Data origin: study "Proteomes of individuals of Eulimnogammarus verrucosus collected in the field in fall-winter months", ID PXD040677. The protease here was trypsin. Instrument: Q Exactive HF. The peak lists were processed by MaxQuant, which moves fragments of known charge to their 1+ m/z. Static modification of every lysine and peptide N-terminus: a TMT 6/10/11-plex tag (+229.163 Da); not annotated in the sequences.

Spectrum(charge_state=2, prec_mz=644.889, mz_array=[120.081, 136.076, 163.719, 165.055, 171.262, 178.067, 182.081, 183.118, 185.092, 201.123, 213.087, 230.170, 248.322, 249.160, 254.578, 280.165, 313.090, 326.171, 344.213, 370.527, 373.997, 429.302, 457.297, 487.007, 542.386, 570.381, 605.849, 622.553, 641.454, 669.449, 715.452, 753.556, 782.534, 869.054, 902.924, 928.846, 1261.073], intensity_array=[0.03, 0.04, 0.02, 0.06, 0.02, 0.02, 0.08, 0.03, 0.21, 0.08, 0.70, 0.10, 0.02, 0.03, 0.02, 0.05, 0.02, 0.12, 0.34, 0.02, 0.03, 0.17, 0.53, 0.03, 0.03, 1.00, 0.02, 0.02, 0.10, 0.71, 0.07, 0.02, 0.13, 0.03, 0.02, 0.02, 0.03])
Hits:
  NILVIPDLY [99%]
Modifications: only the fixed ones; Calculated monoisotopic mass: 1287.7641 Da; Explained intensity: 86%; Backbone bonds with an ion: 6 of 8; Precursor neutral mass: 1287.763 Da; Termini: one end was not made by the enzyme; Stretches of unproven order: P6-L8
Marked peaks: 136.076 is Y immonium, 182.081 is y1, 185.092 is PD-CO internal, 213.087 is PD internal, 230.170 is intact tag, 326.171 is IPD internal, 344.213 is b1, 429.302 is a2, 457.297 is b2, 542.386 is a3, 570.381 is b3, 641.454 is a4, 669.449 is b4, 782.534 is b5